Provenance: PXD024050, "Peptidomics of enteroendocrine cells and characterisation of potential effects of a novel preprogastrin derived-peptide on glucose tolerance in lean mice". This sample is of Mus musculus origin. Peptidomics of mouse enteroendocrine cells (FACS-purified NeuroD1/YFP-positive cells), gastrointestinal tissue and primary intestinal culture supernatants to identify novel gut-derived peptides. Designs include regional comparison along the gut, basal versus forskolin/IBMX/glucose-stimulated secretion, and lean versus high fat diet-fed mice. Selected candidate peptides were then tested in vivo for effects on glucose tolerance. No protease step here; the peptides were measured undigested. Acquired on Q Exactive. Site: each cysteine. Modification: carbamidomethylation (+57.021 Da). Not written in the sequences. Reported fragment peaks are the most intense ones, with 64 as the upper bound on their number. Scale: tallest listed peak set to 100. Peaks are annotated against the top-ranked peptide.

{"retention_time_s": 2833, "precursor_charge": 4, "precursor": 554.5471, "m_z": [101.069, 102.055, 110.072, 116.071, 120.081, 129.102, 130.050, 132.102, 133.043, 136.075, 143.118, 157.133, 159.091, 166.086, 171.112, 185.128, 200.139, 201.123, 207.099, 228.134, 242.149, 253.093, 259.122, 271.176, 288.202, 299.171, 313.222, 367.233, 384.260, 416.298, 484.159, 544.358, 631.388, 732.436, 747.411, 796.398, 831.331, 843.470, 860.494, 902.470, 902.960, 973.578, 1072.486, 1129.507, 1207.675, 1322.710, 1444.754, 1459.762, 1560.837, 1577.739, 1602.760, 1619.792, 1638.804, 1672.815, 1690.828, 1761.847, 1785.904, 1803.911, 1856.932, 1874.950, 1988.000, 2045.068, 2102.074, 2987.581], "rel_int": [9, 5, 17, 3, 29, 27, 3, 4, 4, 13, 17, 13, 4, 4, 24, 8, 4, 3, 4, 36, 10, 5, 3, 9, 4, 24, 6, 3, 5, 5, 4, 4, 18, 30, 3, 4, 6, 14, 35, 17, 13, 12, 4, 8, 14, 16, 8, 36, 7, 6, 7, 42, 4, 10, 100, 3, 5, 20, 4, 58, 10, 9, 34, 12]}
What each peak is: y_14+ (1690.83) | y_16+ (1874.95) | y_13+ (1619.79) | b_3+ (228.13) | y_12+ (1459.76) | y_7+ (860.49) | y_19+ (2102.07) | y_6+ (732.44) | immonium F (120.08) | b_2+ (171.11) | int(GGLA) (299.17) | y_15+ (1803.91) | y_5+ (631.39) | a_2+ (143.12) | immonium H (110.07) | y_11+ (1322.71) | y_10+ (1207.68) | y_7-NH3+ (843.47) | int(LA-CO) (157.13) | y_8+ (973.58) | y_14-H2O+ (1672.82) | int(IQ) (242.15) | y_18+ (2045.07) | y_2-NH3+ (271.18) | int(LA) (185.13) | y_13-NH3+ (1602.76) | int(HD) (253.09) | y_3+ (416.30) | y_15-H2O+ (1785.90) | int(ACHD) (484.16) | y_16-H2O+ (1856.93) | y_1+ (132.10) | y_2+ (288.20) | y_4+ (544.36) | a_3+ (200.14) | immonium C(cam) (133.04)
First choice: IGGLAIACHDSFIQTSQKRI
Conf.: 99%
Next best: nothing close
Modifications: only the fixed ones
Theoretical neutral mass: 2214.1579 Da
Precursor error: +0.6 ppm
Intensity explained: 77%
Backbone bonds with an ion: 18 of 19
Protein match: Protein S100-A11 (S100a11, P50543)
Taxon: Mus musculus
Residues whose order the peaks leave open: S11-F12